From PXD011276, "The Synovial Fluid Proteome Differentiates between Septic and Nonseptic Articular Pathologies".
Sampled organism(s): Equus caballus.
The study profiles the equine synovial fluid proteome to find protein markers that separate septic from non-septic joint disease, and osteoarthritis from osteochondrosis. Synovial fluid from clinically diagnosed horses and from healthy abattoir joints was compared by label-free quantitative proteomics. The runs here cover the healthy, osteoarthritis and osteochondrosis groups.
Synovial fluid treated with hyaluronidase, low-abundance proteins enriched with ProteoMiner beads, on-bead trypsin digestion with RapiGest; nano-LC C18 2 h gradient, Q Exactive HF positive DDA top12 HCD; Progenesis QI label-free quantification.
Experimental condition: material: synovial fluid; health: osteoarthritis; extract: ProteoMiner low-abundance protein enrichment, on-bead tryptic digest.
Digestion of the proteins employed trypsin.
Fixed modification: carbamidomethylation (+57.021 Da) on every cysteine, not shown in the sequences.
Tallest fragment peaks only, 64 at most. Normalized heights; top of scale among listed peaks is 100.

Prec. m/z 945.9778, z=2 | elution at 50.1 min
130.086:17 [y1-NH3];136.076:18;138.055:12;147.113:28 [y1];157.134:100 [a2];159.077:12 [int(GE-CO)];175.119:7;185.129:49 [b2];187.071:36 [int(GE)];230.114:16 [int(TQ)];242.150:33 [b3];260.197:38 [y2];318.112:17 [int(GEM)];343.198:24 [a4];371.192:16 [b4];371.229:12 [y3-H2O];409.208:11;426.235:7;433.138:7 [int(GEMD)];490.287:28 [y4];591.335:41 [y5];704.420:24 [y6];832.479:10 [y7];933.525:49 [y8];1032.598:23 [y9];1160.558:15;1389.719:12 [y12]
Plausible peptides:
#1 AIGEMDNQVTQLTTELK - 0.99
Modified residues: none | Chemical formula: C79H135N21O30S | Calculated monoisotopic mass: 1889.9404 Da | Share of listed intensity explained: 89% | Protein match: Collectin-11 (COLEC11, A0A5F5PL57) | Residues: 172-188 | Species: Equus caballus | Order not shown by the fragments: A1-I2, D6-Q8, T14-E15